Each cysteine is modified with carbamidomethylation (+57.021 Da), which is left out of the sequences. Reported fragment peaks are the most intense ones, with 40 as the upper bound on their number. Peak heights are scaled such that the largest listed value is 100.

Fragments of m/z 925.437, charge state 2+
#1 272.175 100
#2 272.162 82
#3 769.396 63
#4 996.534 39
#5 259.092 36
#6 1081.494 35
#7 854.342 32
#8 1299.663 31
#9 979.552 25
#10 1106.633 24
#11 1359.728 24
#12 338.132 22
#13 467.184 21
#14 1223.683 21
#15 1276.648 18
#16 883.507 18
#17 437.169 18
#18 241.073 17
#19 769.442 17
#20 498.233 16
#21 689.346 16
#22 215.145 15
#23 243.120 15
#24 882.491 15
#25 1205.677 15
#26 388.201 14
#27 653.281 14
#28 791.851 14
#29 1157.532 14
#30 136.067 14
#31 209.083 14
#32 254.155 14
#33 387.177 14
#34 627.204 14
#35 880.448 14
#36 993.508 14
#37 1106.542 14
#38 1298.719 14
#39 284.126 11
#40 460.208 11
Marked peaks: y2+ = 272.175, y6+ = 769.396, y7+ = 882.491, y8+ = 996.534, y10+ = 1223.683, b3+ = 338.132, b4+ = 467.184, b5+ = 627.204, b7+ = 854.342
ID: [-17.0265]-QPEECNLNLPVWDPR, confident
Chemical formula: C81H120N22O26S; Bonds covered: 7 of 14

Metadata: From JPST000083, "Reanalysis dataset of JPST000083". The sample was prepared from Homo sapiens. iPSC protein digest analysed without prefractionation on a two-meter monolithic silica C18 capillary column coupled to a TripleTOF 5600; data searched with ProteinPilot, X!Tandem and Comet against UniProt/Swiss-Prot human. Proteolysis: trypsin. The instrument in this experiment was TripleTOF 5600.